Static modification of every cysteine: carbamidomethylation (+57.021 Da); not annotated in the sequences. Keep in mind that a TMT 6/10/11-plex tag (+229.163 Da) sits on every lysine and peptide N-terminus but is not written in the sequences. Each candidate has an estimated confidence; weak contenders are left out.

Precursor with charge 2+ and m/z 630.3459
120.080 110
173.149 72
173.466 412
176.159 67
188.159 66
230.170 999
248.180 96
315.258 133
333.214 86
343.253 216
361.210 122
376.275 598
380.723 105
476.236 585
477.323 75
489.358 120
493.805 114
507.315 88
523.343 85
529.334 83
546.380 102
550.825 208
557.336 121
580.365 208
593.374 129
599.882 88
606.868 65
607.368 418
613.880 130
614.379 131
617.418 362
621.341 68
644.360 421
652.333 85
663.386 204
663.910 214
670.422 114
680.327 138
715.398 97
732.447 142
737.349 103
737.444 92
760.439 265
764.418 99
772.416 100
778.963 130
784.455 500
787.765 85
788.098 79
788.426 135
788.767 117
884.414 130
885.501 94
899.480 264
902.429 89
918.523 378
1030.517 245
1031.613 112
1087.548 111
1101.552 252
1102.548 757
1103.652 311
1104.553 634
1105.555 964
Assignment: MDGFGFK, high, 99%
Formula: C53[13C]8H92N10[15N]2O14S
Theoretical neutral mass: 1258.6786 Da
Cleavages seen: 5 of 6
Neutral mass: 1258.677 Da
Order taken from the database: G3-F4
Explained peaks:
120.080,immonium F
230.170,cleaved tag
333.214,a(1)+
361.210,b(1)+
376.275,y(1)+
476.236,b(2)+
523.343,y(2)+
580.365,y(3)+
621.341,p-H2O++
652.333,a(4)+
680.327,b(4)+
737.349,b(5)+
784.455,y(5)+
884.414,b(6)+
899.480,y(6)+
Likely also present: LWDAGIK (2+), giving y(2)+ 489.358, b(2)+ 529.334, y(3)+ 546.380, y(4)+ 617.418, b(3)+ 644.360, b(4)+ 715.398, y(5)+ 732.447, b(5)+ 772.416, b(6)+ 885.501, y(6)+ 918.523

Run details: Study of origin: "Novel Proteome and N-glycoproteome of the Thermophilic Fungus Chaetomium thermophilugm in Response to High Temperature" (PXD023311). In terms of species, the sample is from Thermochaetoides thermophila. Conditions of this sample: strain: CGMCC 3.17990; material: mycelium; medium: CCM medium; time: 3 days growth; temperature: 30, 50 and 55 °C mixed in one TMT set; fraction: 15. The protease used was trypsin. MS/MS on Q Exactive Plus, fragmentation by HCD.